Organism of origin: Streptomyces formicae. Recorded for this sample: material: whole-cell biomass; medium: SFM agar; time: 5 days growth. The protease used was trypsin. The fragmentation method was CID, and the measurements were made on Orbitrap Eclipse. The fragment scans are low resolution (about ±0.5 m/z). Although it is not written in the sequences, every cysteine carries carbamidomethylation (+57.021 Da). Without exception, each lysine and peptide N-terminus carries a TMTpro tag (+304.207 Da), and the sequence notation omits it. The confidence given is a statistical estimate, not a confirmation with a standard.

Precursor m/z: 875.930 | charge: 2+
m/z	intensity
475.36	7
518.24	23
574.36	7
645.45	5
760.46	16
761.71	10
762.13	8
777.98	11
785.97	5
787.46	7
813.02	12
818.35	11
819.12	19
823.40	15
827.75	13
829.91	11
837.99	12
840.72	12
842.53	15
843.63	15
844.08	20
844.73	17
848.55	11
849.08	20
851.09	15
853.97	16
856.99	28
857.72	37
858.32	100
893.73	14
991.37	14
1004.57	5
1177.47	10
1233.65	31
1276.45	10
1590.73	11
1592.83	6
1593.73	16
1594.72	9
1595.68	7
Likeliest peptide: GLVADDENDQGASR (90%)
Modifications: only the fixed ones; Elemental formula: C64[13C]7H116N20[15N]2O29; Calculated monoisotopic mass: 1749.8454 Da; Bond coverage: 6 of 13; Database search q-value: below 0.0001; Species: Streptomyces formicae; Precursor neutral mass: 1749.845 Da
Peak identities: b(2) (475.36), y(5) (518.24), b(3) (574.36), b(4) (645.45), b(5) (760.46), y(9) (991.37), b(7) (1004.57), y(11) (1177.47), b(9) (1233.65), y(12) (1276.45)